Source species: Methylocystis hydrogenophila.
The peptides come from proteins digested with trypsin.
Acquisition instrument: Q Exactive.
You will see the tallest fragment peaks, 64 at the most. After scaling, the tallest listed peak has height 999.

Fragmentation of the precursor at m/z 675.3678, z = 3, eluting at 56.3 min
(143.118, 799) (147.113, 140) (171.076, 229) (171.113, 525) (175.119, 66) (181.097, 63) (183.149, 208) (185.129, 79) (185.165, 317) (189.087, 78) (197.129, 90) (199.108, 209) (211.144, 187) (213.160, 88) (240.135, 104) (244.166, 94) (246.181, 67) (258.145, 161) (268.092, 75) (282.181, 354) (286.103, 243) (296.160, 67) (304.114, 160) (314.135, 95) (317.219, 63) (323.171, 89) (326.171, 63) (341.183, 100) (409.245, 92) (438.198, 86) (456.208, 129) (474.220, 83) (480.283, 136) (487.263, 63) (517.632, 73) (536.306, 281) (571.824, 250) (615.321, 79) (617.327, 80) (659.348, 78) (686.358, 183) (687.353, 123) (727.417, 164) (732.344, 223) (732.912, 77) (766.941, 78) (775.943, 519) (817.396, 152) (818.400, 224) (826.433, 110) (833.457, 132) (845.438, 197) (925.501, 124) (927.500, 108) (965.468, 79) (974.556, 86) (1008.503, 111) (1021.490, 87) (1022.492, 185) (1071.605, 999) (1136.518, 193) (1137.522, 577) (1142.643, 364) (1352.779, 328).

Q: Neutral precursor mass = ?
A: Mass (neutral) 2023.082 Da, computed as (m/z − 1.00728) × 3.

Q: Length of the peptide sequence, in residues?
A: 20 residues.

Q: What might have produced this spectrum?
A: GLSTDPTPIAPGETKEIAVK
How sure: 0.99

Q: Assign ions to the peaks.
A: 143.12 is a2, 147.11 is y1, 171.08 is ST-H2O internal, 171.11 is b2, 181.10 is PT-H2O internal, 183.15 is PI-CO internal, 185.13 is IA internal, 189.09 is ST internal, 199.11 is PT internal, 211.14 is PI internal, 240.14 is b3-H2O, 246.18 is y2, 258.15 is b3, 282.18 is PIA internal, 286.10 is STD-H2O internal, 296.16 is PTP internal, 304.11 is STD internal, 314.14 is TDP internal, 317.22 is y3, 341.18 is b4-H2O, 409.25 is PTPI internal, 456.21 is b5-H2O, 474.22 is b5, 480.28 is PTPIA internal, 536.31 is y10++, 571.82 is y11++, 727.42 is y14++, 766.94 is y15-H2O++, 775.94 is y15++, 833.46 is y16++, 845.44 is b17-H2O++, 927.50 is y18++, 974.56 is y9, 1071.61 is y10, 1142.64 is y11, 1352.78 is y13

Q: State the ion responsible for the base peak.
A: It is y10 at m/z 1071.605: the last 10 residues (PGETKEIAVK), charge 1+.